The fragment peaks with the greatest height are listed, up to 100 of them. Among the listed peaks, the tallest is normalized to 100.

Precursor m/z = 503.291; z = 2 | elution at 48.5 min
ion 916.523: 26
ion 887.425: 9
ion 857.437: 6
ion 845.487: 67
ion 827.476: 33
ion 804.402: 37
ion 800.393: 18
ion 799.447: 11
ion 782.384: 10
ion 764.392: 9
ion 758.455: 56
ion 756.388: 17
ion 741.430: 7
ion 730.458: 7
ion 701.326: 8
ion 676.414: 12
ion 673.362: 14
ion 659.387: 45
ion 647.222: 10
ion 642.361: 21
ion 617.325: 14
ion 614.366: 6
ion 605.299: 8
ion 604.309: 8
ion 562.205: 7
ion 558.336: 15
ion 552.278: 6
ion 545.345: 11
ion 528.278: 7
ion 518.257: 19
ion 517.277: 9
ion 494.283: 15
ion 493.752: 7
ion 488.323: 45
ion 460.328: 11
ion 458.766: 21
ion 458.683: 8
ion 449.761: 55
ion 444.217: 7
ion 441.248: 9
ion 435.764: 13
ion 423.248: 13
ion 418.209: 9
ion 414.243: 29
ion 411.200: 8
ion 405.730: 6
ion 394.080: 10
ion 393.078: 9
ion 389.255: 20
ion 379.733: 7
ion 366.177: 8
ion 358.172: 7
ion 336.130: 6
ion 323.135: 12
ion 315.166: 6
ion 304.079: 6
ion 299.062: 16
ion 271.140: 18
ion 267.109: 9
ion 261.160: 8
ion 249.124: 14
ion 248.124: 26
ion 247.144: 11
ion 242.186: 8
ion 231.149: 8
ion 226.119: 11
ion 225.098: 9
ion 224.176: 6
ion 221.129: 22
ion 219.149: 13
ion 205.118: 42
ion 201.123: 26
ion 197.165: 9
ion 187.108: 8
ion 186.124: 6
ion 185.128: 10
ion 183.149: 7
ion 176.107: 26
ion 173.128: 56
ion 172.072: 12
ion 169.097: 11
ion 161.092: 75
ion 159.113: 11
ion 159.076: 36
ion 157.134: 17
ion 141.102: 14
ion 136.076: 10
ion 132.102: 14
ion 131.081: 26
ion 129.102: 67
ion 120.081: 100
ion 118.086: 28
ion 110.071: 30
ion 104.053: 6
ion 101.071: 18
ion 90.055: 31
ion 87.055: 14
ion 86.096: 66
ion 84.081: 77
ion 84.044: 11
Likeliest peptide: KIFVGNVSAA (confidence 99%)
Modifications: none | Chemical formula: C46H76N12O13 | Share of listed intensity explained: 58% | Cleavages seen: 8 of 9 | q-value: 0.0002 | Protein's organism: Homo sapiens
Labelled peaks: 84.081 immonium K-NH3, 86.096 immonium L/I, 87.055 immonium N, 90.055 y1+, 120.081 immonium F, 131.081 internal SA-CO, 159.076 internal SA, 159.113 internal VS-CO, 161.092 y2+, 169.097 internal VS-H2O, 172.072 internal GN, 187.108 internal VS, 219.149 internal FV-CO, 224.176 b2-H2O+, 242.186 b2+, 247.144 internal FV, 248.124 y3+, 261.160 internal IF, 271.140 internal VGN, 358.172 internal GNVS, 379.733 b7++, 389.255 b3+, 414.243 b8-H2O++, 418.209 internal FVGN, 423.248 b8++, 449.761 b9-H2O++, 458.766 b9++, 460.328 a4+, 488.323 b4+, 494.283 prec-H2O++, 518.257 y6+, 545.345 b5+, 617.325 y7+, 642.361 b6-NH3+, 659.387 b6+, 730.458 a7+, 741.430 b7-NH3+, 758.455 b7+, 764.392 y8+, 827.476 b8-H2O+, 845.487 b8+, 916.523 b9+

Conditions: Species of origin: Homo sapiens. Recorded for this sample: run type: fraction series; strain: SK-N-MC expressing HLA-A*02:01; material: cells; health: Ewing sarcoma; treatment: interferon gamma; dose: 100 IU/mL; time: 24 h; extract: HLA class I peptides (bb7.2 immunoprecipitation); fraction: 6. These are peptides measured without any protease digest. Fragmentation was carried out by HCD, with Orbitrap Fusion as the instrument.